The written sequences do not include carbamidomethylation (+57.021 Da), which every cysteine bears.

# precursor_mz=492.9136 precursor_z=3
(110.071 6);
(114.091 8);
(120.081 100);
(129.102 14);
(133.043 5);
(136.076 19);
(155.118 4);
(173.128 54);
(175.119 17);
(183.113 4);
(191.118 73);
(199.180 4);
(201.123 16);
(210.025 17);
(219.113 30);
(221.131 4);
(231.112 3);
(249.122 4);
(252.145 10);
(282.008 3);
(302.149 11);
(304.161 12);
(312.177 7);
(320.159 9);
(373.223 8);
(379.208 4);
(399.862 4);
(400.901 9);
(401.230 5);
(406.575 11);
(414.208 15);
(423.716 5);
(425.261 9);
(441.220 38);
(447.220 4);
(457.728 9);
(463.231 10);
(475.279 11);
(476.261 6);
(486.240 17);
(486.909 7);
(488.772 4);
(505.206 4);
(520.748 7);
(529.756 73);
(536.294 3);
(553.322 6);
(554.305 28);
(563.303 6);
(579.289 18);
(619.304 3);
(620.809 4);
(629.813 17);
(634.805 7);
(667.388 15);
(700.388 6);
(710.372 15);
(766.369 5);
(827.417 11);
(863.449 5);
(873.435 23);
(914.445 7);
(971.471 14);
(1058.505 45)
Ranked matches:
1. AFTVSGSCLIHER (0.99)
Chemical formula: C63H101N19O20S | Intensity explained: 72% | Cleavages seen: 11 of 12 | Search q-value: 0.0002 | Protein: Zinc finger protein 669 (ZNF669, Q96BR6) | Precursor neutral mass: 1475.719 Da
Assigned peaks: Imm-H 110.071, Imm-F 120.081, Imm-C(cam) 133.043, internal-TV-CO 173.128, y1 175.119, internal-TV-H2O 183.113, a2 191.118, internal-TV 201.123, b2 219.113, internal-FT-H2O 231.112, internal-FT 249.122, b3-H2O 302.149, y2 304.161, b3 320.159, y6²⁺ 414.208, y3 441.220, y7²⁺ 457.728, y8²⁺ 486.240, precursor-H2O³⁺ 486.909, y9-H2O²⁺ 520.748, y9²⁺ 529.756, y4-H2O 536.294, y4 554.305, y10²⁺ 579.289, y11-H2O²⁺ 620.809, y11²⁺ 629.813, y5 667.388, y6 827.417, y7 914.445, y8 971.471, y9 1058.505

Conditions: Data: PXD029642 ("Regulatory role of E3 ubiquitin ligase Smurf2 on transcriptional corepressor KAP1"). Sample source (organism): Homo sapiens. Conditions of this sample: strain: HEK293T; material: cells; genotype: FLAG-KAP1 overexpression. Proteolysis: trypsin. These are HCD spectra acquired on Q Exactive.